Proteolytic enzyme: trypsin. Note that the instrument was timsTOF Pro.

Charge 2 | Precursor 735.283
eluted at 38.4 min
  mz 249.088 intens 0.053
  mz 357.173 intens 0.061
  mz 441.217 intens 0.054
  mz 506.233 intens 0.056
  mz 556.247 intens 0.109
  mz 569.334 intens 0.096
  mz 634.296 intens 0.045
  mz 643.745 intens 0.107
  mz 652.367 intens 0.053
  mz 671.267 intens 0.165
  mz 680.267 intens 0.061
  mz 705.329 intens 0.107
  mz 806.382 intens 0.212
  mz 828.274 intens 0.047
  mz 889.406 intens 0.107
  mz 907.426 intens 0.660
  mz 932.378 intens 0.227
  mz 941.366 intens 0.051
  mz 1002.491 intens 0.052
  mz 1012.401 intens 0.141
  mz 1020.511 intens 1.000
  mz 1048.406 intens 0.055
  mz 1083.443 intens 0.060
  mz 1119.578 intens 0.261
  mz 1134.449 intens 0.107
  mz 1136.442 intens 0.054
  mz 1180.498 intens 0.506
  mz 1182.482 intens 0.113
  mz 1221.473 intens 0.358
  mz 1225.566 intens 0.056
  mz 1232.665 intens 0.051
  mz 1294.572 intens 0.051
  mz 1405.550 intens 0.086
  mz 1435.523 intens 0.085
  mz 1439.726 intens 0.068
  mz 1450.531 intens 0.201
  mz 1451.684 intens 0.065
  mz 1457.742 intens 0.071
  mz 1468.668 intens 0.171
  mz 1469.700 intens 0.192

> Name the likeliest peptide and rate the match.
1. M(+15.99)TSSDNFDDYMK	0.99

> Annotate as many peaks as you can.
1221.473 y10 | 932.378 y7 | 671.267 y5 | 556.247 y4 | 1134.449 y9 | 441.217 y3 | 249.088 b2

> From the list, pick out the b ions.
b2.